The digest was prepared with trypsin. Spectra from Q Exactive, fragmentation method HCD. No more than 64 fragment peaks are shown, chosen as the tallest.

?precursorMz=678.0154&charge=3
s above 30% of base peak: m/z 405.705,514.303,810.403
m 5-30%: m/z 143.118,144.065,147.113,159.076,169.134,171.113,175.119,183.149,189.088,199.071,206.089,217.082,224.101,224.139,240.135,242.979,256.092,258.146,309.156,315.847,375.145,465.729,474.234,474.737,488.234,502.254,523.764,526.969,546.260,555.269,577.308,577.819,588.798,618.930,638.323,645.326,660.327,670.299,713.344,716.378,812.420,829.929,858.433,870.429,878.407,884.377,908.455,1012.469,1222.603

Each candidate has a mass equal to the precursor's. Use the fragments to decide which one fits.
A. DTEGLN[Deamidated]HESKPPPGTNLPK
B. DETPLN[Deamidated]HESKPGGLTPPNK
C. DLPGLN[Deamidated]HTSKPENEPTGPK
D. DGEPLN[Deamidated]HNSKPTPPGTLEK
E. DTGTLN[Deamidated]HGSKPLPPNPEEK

The answer is E, DTGTLN[Deamidated]HGSKPLPPNPEEK. Matched ions (b and y): 3 for A, 1 for B, 1 for C, 2 for D and 14 for E.

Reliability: very likely
Ion assignments: 810.403: y7, 405.705: y7^2+, 189.088: a2, 147.113: y1, 713.344: y6, 1012.469: b10, 217.082: b2, 258.146: y2-18, 908.455: y17^2+, 502.254: y4, 884.377: b9, 660.327: b13^2+, 1222.603: b12, 555.269: b11^2+, 546.260: b11-18^2+, 488.234: b5, 199.071: b2-18, 256.092: b3-18, 870.429: b17-17^2+, 375.145: b4, 309.156: internal PPN, 638.323: y12-17^2+, 159.076: internal TG